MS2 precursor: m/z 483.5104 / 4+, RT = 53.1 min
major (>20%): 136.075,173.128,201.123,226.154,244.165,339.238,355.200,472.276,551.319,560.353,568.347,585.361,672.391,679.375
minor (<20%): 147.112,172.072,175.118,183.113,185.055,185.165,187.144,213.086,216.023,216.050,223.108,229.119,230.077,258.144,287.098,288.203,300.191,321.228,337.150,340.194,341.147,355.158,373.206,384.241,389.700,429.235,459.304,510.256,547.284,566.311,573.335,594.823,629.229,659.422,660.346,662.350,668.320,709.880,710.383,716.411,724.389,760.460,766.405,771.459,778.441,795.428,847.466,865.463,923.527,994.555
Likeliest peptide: LDNGLVMGHAYTVTGVRK
Confidence in the match: 0.99
Monoisotopic mass: 1930.0095 Da | Error: +1.6 ppm | Order taken from the database: L1-D2, N3-L5, G15-R17
Labelled peaks: 147.11 is y1; 459.30 is y4; 560.35 is y5; 659.42 is y6; 760.46 is y7; 923.53 is y8; 994.56 is y9; 566.31 is y10²⁺; 594.82 is y11²⁺; 660.35 is y12²⁺; 709.88 is y13²⁺; 229.12 is b2; 201.12 is a2; 258.14 is internal VTG; 287.10 is internal DNG; 136.08 is imm(Y); 710.38 is y13²⁺ isotope
Probably mixed in: KPLPDQVSIVEPK [z=3] - 226.15 is b2; 244.17 is y2; 339.24 is b3; 373.21 is y3; 472.28 is y4; 551.32 is b5; 585.36 is y5; 672.39 is y6; 679.38 is b6; 771.46 is y7; 778.44 is b7

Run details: Digested with trypsin. Fragmentation by HCD; spectra measured on Q Exactive HF-X.